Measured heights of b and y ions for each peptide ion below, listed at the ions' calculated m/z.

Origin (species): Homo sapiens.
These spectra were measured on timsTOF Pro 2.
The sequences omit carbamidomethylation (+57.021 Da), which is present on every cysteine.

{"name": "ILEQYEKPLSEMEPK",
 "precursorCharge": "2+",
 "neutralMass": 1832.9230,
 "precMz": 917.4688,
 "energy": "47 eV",
 "mz": [356.218, 484.277, 504.249, 776.383, 904.477, 930.460, 1114.614, 1201.646],
 "i": [999, 556, 646, 886, 466, 285, 661, 668],
 "label": ["b3", "b4", "y4", "b6", "b7", "y8", "b9", "b10"]}

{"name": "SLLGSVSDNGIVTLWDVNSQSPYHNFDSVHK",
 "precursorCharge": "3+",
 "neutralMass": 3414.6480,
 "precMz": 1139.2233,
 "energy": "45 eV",
 "mz": [371.229, 458.261, 557.329, 773.358, 830.379, 1043.537, 1137.532, 1142.605, 1243.585, 1243.609, 1329.141, 1430.170],
 "i": [557, 999, 313, 602, 69, 290, 442, 153, 214, 709, 930, 526],
 "label": ["b4", "b5", "b6", "y13^2", "y14^2", "b11", "y19^2", "b12", "y10", "y21^2", "y23^2", "y25^2"]}

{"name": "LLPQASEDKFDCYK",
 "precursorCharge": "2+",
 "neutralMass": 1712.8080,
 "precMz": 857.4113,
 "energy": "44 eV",
 "mz": [470.207, 585.234, 732.302, 860.397, 1104.467, 1191.499, 1262.536, 1487.647],
 "i": [999, 548, 315, 189, 432, 364, 373, 213],
 "label": ["y3", "y4", "y5", "y6", "y8", "y9", "y10", "y12"]}

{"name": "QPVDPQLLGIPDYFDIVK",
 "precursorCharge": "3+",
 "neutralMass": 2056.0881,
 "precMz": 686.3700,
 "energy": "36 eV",
 "mz": [359.265, 440.214, 474.292, 498.755, 537.267, 555.297, 621.361, 665.325, 778.409, 784.424, 891.493, 899.451, 948.515, 996.504, 1166.609],
 "i": [704, 500, 621, 999, 404, 508, 487, 343, 426, 330, 156, 360, 613, 842, 152],
 "label": ["y3", "b4", "y4", "y8^2", "b5", "y9^2", "y5", "b6", "b7", "y6", "b8", "y7", "b9", "y8", "y10"]}

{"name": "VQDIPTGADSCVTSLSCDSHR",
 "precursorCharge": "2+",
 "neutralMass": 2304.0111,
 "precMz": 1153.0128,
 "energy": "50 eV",
 "mz": [343.161, 761.299, 782.404, 897.431, 1062.463, 1161.532],
 "i": [999, 411, 511, 317, 611, 135],
 "label": ["b3", "y6", "b8", "b9", "y9", "y10"]}

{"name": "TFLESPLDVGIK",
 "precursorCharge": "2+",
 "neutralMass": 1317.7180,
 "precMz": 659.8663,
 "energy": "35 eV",
 "mz": [249.123, 317.218, 416.287, 491.250, 531.314, 741.451, 788.419, 828.483, 957.525, 1070.609],
 "i": [834, 814, 628, 463, 635, 443, 404, 966, 999, 642],
 "label": ["b2", "y3", "y4", "b4", "y5", "y7", "b7", "y8", "y9", "y10"]}